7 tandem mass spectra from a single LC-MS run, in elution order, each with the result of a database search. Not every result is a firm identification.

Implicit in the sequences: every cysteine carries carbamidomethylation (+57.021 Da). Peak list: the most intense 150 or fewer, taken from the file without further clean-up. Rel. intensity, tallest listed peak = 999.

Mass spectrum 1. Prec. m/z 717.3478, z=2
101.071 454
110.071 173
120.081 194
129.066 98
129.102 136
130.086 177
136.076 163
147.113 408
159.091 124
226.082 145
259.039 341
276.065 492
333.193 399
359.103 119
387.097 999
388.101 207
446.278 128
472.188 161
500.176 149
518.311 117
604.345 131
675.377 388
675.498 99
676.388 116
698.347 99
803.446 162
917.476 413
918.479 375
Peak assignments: 101.07 immonium Q, 129.10 y1-H2O, 130.09 y1-NH3, 147.11 y1, 159.09 immonium W, 276.07 b2, 333.19 y2, 387.10 b3-NH3, 388.10 b3-NH3 M+1, 446.28 y3, 500.18 b4-NH3, 604.35 y5, 675.38 y6, 803.45 y7, 917.48 y8, 918.48 y8 M+1
Suggested sequence: CDQINQASALWK, probability 99%
Molecular formula: C61H96N18O20S
Precursor mass error: +2.9 ppm
Protein match: Chaperone protein HtpG (htpG, Q9ZMM2)

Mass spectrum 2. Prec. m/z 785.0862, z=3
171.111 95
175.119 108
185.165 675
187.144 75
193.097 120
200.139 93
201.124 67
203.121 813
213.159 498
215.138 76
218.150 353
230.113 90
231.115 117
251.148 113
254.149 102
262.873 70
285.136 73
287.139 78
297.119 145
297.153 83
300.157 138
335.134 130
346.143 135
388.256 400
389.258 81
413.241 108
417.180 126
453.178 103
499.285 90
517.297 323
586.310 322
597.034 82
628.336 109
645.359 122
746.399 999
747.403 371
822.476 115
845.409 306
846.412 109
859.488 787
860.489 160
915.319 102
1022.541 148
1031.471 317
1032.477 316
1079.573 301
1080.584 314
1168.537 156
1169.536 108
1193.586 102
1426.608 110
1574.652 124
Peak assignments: 171.11 internal VA, 185.17 a2, 187.14 internal TL-CO, 200.14 y2-H2O, 201.12 y2-NH3, 213.16 b2, 215.14 internal TL, 218.15 y2, 230.11 internal TQ, 300.16 internal EGI, 335.13 internal YNG, 388.26 y4, 389.26 y4 M+1, 499.29 b5, 517.30 y5, 645.36 y6, 746.40 y7, 747.40 y7 M+1, 822.48 b9-NH3, 859.49 y8, 860.49 y8 M+1, 1022.54 y9, 1079.57 y10, 1080.58 y10 M+1
Suggested sequence: IVANTLGGLSAYNGYITQEGIAK, probability 90%
Molecular formula: C105H169N27O34
Precursor mass error: +1.8 ppm

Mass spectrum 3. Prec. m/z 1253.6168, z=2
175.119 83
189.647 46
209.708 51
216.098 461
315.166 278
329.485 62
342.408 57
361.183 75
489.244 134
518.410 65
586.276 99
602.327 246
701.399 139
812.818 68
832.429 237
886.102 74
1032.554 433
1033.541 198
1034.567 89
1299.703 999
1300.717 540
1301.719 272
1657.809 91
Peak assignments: 175.12 y1, 216.10 b2, 315.17 b3, 361.18 y3, 489.24 y4, 602.33 y5, 701.40 y6, 832.43 y7, 1032.55 y9, 1299.70 y12, 1300.72 y12 M+1, 1301.72 y12 M+2
Suggested sequence: SQVFSTAEDNQPAVSIMVLQGER, probability 90%
Molecular formula: C106H172N30O38S
Precursor mass error: +0.8 ppm
Protein match: Chaperone protein DnaK (dnaK, P55994)

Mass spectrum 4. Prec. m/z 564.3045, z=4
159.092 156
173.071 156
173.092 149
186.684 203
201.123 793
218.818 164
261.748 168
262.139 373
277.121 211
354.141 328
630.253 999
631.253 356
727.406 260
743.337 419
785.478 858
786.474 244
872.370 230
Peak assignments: 262.14 y2, 277.12 internal FE, 354.14 b3, 630.25 b5, 631.25 b5 M+1, 743.34 b6, 785.48 y7, 786.47 y7 M+1
Suggested sequence: DTHFEIEADIGLKPTIVLDK, probability 90%
Molecular formula: C102H164N24O33
Precursor mass error: -0.2 ppm
Protein match: Trigger factor (tig, P56420)

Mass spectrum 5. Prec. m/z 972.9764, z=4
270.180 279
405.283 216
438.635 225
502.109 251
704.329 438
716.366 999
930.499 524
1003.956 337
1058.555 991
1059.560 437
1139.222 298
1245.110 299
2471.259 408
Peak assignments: 704.33 b6, 716.37 y6, 930.50 y8, 1058.56 y9, 1059.56 y9 M+1
Suggested sequence: KNNPYSPQGIETNYYLNQSTYNQIQTINQELGR, probability 60%; other, probability 40%

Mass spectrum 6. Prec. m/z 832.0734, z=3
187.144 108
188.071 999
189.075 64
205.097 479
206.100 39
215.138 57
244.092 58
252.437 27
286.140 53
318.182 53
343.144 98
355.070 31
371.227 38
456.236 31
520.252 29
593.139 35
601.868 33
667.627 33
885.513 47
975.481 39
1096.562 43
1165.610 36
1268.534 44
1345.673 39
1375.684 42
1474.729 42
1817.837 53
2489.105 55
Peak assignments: 205.10 y1, 206.10 y1 M+1, 244.09 internal GGE, 286.14 internal GEV, 318.18 y2, 371.23 b4, 520.25 internal EAYR, 1474.73 b13
Suggested sequence: GVITNEEAYRQNVGGEVLCSIW, probability 60%; other, probability 40%

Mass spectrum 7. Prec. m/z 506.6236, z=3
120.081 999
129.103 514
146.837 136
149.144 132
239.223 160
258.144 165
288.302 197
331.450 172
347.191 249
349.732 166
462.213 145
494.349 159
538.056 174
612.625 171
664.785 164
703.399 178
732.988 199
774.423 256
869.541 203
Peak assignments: 120.08 immonium F, 129.10 a2, 258.14 y2-H2O, 347.19 y3, 703.40 y7, 774.42 y8
Suggested sequence: VGFVDIIAGVTVAEK, probability 60%; other, probability 40%

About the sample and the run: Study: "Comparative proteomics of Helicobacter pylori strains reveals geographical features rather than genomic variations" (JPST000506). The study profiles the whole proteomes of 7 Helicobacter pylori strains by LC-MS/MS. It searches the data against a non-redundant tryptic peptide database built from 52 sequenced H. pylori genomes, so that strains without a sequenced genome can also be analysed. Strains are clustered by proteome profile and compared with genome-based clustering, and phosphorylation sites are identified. Experimental condition: organism: Helicobacter pylori. Protease used: trypsin.